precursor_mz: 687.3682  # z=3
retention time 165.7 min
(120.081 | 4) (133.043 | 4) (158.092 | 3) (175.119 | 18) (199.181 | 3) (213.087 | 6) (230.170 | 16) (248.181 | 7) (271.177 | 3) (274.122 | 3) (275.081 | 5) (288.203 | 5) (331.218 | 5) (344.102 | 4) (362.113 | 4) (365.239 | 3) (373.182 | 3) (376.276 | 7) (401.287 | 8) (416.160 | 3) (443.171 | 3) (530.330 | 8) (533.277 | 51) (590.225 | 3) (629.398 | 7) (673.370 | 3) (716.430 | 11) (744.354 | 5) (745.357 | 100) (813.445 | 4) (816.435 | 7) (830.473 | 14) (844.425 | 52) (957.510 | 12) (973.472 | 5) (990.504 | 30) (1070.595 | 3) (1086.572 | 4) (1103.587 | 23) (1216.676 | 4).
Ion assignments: 175.119: y1 +R | 288.203: y2 +I | 401.287: y3 +L | 530.330: y4 +E | 629.398: y5 +V | 716.430: y6 +S | 830.473: y7 +N | 990.504: y8 +C(+57.02) | 1103.587: y9 +L | 1216.676: y10 +I | 331.218: b1 +(+229.16)-T | 533.277: b3 +SD | 745.357: b5 +PD | 844.425: b6 +V | 957.510: b7 +I | 1070.595: b8 +L | 158.092: y1-NH3 | 271.177: y2-NH3 | 813.445: y7-NH3 | 973.472: y8-NH3 | 816.435: a6 | 213.087: internal-DP | 274.122: internal-LC(+57.02) | 275.081: internal-C(+57.02)N | 344.102: internal-C(+57.02)NS-H2O | 362.113: internal-C(+57.02)NS | 133.043: C(cam) immonium | 230.170: cleaved tag
Possible identities: {"(+229.16)-TSDPDVILC(+57.02)NSVELIR": "99%"}
Modifications: a TMT 6/10/11-plex tag on the N-terminus and carbamidomethylation on C9 | Matched intensity: 90% | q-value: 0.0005 | Source protein: Probable RNA polymerase II nuclear localization protein SLC7A6OS (SLC7A6OS, Q96CW6) | Precursor neutral mass: 2059.083 Da | Residues whose order the peaks leave open: S2-D3, P4-D5

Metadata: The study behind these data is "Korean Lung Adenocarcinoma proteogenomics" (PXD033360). The sample material stems from Homo sapiens. Recorded for this sample: material: lung tissue; clinical group: never-smoker lung adenocarcinoma without EGFR or ALK alteration; extract: tryptic peptides, high-pH reversed-phase fraction, global proteome; fraction: 7. The enzyme used for digestion was trypsin. The instrument in this experiment was Q Exactive; ions were fragmented by HCD.